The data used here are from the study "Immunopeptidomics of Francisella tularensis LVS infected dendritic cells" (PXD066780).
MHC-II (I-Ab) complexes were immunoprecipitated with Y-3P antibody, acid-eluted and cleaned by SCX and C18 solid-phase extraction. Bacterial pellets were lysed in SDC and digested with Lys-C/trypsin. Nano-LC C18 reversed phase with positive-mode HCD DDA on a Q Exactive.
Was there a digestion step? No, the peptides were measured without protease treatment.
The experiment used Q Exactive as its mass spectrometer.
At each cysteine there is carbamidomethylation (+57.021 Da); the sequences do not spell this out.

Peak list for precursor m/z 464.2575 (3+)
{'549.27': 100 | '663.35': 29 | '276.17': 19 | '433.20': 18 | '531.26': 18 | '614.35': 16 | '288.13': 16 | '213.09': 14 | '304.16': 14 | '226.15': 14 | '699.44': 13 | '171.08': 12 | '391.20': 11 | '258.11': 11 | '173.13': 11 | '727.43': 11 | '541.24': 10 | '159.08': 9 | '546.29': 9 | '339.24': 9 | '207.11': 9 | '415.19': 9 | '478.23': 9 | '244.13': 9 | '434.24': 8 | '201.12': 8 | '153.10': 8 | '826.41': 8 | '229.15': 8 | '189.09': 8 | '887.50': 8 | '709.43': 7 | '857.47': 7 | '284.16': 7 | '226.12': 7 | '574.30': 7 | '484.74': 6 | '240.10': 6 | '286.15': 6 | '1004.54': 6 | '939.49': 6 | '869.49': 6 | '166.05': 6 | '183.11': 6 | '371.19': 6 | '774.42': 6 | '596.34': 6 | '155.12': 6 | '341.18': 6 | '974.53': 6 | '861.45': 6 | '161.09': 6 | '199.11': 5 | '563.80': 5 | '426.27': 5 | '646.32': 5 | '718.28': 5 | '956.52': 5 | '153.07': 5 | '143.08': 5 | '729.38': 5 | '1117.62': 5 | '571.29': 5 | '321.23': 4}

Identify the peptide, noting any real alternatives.
ASFKDPKISTSLP
How sure: 0.99
Other candidates: -

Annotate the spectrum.
  159.08 b2
  229.15 y2
  288.13 b3-H2O
  339.24 int(PKI)
  341.18 int(KDP)
  391.20 int(FKD)
  426.27 int(PKIS)
  434.24 b4
  478.23 int(SFKD)
  531.26 b5-H2O
  549.27 b5
  614.35 int(PKISTS)
  646.32 b6
  727.43 y7-H2O
  774.42 b7
  869.49 b8-H2O
  887.50 b8
  956.52 b9-H2O
  974.53 b9

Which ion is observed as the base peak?
The ion b5 gives the peak at m/z 549.27; it corresponds to the first 5 residues (ASFKD), charge 1+.

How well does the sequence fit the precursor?
The theoretical m/z is 464.2574, which gives an error of +0.2 ppm.